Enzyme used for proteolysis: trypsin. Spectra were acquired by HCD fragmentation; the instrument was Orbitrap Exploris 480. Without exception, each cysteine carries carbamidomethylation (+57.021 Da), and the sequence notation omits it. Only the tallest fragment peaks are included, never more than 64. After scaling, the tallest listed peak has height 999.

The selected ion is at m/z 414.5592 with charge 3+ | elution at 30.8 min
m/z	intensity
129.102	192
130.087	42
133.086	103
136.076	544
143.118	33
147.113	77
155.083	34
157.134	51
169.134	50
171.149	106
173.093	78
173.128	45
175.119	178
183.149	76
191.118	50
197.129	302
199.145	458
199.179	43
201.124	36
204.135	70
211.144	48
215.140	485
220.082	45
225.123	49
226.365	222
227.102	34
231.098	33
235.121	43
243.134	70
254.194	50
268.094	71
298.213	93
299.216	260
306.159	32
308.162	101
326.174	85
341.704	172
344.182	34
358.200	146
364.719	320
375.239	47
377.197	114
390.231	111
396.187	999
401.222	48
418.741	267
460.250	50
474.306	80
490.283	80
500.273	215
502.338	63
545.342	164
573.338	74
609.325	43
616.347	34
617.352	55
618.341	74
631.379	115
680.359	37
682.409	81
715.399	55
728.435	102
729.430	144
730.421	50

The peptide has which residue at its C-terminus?
Arginine, symbol R.

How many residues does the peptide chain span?
Peptide length = 11 residues.

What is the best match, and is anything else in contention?
EIYGPHAVSLR (99%)

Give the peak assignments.
175.119: y1
375.239: y3
474.306: y4
545.342: y5
341.704: y6 2+
390.231: y7 2+
418.741: y8 2+
500.273: y9 2+
243.134: b2
225.123: b2-H2O
215.140: a2
306.159: int. PHA
136.076: immonium Y

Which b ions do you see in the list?
b2.

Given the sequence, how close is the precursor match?
Theoretical m/z 414.5594; mass error -0.5 ppm.